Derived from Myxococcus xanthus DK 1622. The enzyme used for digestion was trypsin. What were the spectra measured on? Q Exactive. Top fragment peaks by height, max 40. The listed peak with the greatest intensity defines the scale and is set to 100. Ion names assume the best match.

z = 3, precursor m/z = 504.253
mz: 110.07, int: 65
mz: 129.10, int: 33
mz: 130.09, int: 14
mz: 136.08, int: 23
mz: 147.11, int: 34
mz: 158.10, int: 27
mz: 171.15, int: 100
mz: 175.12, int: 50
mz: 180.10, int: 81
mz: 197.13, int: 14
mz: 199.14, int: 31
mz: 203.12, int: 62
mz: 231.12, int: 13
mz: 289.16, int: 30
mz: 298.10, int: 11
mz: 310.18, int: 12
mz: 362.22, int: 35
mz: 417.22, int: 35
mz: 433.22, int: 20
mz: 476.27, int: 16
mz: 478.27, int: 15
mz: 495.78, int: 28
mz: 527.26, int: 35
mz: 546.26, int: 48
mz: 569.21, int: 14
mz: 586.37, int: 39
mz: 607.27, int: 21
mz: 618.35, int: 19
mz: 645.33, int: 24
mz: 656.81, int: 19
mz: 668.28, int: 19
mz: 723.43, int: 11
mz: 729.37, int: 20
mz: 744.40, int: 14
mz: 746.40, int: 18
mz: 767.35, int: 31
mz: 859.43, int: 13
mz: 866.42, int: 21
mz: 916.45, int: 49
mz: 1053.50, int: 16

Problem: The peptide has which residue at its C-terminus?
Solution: R, arginine.

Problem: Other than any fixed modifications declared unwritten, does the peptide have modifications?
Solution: Yes, specifically carbamidomethylation on C4.

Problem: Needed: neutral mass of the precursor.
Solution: Result 1509.737 Da; calc: (m/z − 1.00728) × 3.

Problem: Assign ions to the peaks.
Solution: imm H (110.07); a2 (171.15); y1 (175.12); b2 (199.14); y3 (289.16); int(C[+57.0215]H) (298.10); y4 (417.22); y10^2+ (527.26); y5 (546.26); y11^2+ (607.27); y6 (645.33); y12^2+ (656.81); y7 (744.40); b7 (767.35); y8 (859.43); b8 (866.42); y9 (916.45); y10 (1053.50)

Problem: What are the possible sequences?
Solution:
1. VVVC[+57.0215]HGDVVEQGGR (prob. 99%)

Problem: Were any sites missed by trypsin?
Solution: No, none.

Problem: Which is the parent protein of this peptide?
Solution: DUF4336 domain-containing protein (MXAN_6654, Q1CXV2), residues 201 to 214.

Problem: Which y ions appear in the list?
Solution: y1, y3, y4, y5, y6, y7, y8, y9, y10, y11 and y12.

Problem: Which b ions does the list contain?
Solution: b2, b7 and b8.